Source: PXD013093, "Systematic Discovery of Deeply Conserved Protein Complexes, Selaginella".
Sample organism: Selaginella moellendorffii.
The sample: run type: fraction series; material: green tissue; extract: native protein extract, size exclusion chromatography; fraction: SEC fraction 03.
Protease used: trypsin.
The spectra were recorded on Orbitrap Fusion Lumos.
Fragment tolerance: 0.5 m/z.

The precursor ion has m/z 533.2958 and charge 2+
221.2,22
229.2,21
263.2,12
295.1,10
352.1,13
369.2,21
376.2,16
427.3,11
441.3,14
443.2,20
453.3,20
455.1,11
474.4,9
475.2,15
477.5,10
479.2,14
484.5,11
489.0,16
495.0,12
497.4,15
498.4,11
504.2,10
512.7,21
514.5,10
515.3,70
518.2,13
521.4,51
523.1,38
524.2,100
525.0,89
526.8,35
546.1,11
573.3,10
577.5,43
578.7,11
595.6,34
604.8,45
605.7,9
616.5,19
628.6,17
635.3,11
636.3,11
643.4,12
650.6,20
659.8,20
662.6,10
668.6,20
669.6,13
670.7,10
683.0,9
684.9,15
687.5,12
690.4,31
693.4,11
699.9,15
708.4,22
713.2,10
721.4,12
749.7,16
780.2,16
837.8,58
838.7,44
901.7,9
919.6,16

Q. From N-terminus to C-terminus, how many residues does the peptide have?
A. The peptide is 9 residues long.

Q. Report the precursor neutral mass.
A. Result 1064.577 Da; calc: (m/z − 1.00728) × 2.

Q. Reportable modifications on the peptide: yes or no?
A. Modifications to report: none.

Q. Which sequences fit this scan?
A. LDFLTSELK
Estimated confidence: good, 90%

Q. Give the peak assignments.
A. 229.2 -> b2 | 376.2 -> b3 | 524.2 -> precursor-H2O²⁺ | 577.5 -> y5 | 690.4 -> y6 | 837.8 -> y7 | 919.6 -> b8

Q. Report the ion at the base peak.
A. The peak at m/z 524.2 belongs to precursor-H2O²⁺, i.e. the whole peptide after loss of water.

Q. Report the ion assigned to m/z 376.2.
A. Peak at m/z 376.2, assigned b3: the first 3 residues (LDF), charge 1+.

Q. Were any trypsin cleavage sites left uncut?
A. The peptide contains none.

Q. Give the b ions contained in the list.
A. b2, b3 and b8.